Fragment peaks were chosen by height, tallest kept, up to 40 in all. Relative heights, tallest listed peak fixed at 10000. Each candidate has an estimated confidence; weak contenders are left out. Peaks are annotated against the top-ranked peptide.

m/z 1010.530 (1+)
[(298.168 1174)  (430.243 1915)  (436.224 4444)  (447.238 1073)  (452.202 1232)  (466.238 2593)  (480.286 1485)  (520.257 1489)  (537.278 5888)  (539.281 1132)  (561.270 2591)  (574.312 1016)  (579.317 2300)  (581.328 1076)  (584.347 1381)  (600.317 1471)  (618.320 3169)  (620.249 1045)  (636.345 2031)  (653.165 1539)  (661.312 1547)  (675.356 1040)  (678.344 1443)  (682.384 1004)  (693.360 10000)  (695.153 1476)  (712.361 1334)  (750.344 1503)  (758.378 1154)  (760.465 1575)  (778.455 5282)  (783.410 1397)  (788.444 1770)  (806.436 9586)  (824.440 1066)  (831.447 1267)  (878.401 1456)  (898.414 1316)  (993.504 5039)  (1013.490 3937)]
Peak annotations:
436.22 → b4
520.26 → b5-NH3
537.28 → b5
618.32 → b6-H2O
636.35 → b6
675.36 → b7-H2O
693.36 → b7
712.36 → y6
778.46 → a8
783.41 → y7
788.44 → b8-H2O
806.44 → b8
993.50 → parent-NH3
Putative IDs: {"NIAHTVGLW": "99%"}
Mods: none
Elemental formula: C47H71N13O12
Calculated mass: 1009.5345 Da
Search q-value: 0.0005
From protein: Trafficking protein particle complex subunit 10 (TRAPPC10, P48553)
Location: 381-389
Species: Homo sapiens
Neutral mass: 1009.523 Da

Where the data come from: The sample under study is from Homo sapiens. Which protease was used? None; the peptides were measured undigested. Tandem mass spectra were obtained on Bruker Daltonics timsTOF series.